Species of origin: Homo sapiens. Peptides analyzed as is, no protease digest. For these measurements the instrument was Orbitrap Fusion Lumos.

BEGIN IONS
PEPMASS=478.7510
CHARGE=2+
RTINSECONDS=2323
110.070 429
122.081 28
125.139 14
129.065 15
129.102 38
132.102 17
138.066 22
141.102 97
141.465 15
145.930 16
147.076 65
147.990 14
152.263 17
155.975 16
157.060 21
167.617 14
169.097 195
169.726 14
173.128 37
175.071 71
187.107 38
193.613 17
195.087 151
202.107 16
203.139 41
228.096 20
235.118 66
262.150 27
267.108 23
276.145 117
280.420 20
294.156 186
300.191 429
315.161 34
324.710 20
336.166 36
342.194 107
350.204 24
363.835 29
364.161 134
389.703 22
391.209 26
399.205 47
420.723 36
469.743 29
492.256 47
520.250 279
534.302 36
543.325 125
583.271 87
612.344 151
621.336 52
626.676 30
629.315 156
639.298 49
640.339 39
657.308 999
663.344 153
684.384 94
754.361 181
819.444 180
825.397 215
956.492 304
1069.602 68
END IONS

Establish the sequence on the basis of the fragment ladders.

Precursor m/z 478.7510 at 2+ works out to 955.487 Da neutral mass.

Starting from water plus a proton (19.018), the y series reads from the C-terminus:
y1 132.102: +113.084 = L/I
y2 203.139: +71.037 = A
y3 300.191: +97.052 = P
y 663.344: +363.153 = unidentified residues
Step from the last y ion to MH+: 293.15 = maybe H + R; order not shown

b series, N-terminal end first, starting from the mass of a proton (1.007):
b2 195.087: +194.080 = maybe G + H; order not shown
b3 294.156: +99.069 = V
b4 391.209: +97.053 = P
b5 520.250: +129.041 = E
b6 657.308: +137.058 = H
b7 754.361: +97.053 = P
b8 825.397: +71.036 = A
Gap between the last b ion and the whole peptide (MH+, less water): 113.09 = L/I

So far the sequence reads <194.080>VPEHPAL, with masses in place of the unread parts. L stands for leucine or isoleucine, which have the same mass.

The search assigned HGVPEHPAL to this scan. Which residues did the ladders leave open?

HG weighs 194.080, for the gap of 194.080.
Total: 955.488 Da calculated, 955.487 Da from the precursor.

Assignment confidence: near certain, 99%
Fragment matches: y(1) (132.102), y(2) (203.139), y(3) (300.191), y(6) (663.344), b(2) (195.087), b(3) (294.156), b(4) (391.209), b(5) (520.250), b(6) (657.308), b(7) (754.361), b(8) (825.397), b(3)-18 (276.145), b(6)-18 (639.298), a(5) (492.256), a(6) (629.315), parent-18^2 (469.743), parent (956.492), int PA-28 (141.102), int PA (169.097), int HP (235.118), int EH (267.108), int PEH (364.161), imm(H) (110.070)